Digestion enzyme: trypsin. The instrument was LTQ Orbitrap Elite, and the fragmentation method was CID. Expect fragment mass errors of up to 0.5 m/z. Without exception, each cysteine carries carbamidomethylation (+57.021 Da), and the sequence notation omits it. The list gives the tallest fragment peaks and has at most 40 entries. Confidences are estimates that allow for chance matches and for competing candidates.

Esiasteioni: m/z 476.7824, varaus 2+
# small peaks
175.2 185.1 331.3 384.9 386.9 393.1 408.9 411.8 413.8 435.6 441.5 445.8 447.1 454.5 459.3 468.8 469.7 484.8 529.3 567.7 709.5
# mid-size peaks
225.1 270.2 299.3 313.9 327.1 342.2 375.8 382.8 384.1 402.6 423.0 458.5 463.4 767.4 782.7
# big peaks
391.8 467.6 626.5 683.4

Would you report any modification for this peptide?
Modifications to report: none.

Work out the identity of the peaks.
626.5 y6, 391.8 y8++, 683.4 y7, 467.6 p-H2O++, 327.1 b4, 299.3 a4, 313.9 y6++, 270.2 b3, 782.7 y8, 175.2 y1, 529.3 y5

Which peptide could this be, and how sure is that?
GLVGPSPAVR (99%)